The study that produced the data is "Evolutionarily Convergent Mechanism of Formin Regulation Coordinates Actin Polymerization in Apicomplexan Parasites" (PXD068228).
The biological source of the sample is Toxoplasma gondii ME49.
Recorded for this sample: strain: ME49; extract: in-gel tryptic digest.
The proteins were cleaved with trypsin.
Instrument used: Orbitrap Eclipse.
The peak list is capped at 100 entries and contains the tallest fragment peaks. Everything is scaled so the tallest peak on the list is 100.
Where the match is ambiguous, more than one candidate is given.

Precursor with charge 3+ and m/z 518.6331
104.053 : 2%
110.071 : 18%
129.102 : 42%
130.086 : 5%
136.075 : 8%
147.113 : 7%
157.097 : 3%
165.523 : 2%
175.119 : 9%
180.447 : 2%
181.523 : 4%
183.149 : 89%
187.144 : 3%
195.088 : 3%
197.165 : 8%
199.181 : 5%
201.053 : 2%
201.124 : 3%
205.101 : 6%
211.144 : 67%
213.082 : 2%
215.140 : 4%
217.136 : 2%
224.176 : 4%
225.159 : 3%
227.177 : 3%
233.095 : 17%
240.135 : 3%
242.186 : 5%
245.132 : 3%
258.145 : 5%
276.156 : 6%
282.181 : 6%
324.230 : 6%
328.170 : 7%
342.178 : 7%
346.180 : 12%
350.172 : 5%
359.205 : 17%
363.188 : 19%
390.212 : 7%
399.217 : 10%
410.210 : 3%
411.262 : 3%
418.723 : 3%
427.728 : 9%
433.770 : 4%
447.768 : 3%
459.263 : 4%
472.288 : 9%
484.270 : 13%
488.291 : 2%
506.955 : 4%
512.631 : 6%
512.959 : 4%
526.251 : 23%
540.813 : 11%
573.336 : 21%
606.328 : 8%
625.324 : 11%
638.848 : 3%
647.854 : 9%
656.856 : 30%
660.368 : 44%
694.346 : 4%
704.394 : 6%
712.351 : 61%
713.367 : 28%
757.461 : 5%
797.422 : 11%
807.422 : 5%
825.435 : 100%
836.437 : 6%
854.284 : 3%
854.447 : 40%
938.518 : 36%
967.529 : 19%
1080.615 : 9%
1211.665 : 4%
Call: KLTMLLGHSTLPSR (confidence 0.99)
Formula: C68H120N20O19S; Calculated monoisotopic mass: 1552.8759 Da; Intensity explained: 37%; Bonds covered: 11 of 13; From protein: Eukaryotic initiation factor-3 subunit 10, putative (TGME49_201680, S8GP08); Location: 384-397; Precursor neutral mass: 1552.877 Da
Fragment ions: imm(M) 104.053; imm(H) 110.071; y1 175.119; b2-H2O 224.176; b2-NH3 225.159; b2 242.186; internal LTM-H2O 328.170; y3-NH3 342.178; internal LTM 346.180; y3 359.205; y7-H2O(2+) 390.212; y7(2+) 399.217; y8-H2O(2+) 418.723; y8(2+) 427.728; b8(2+) 447.768; internal LTML 459.263; y4 472.288; y9(2+) 484.270; parent-H2O(3+) 512.631; parent-NH3(3+) 512.959; y10(2+) 540.813; y5 573.336; y11(2+) 606.328; y12-H2O(2+) 647.854; y12(2+) 656.856; y6 660.368; y13-H2O(2+) 704.394; b7 757.461; y7 797.422; y8-H2O 836.437; y8 854.447; y9 967.529; y10 1080.615; y11 1211.665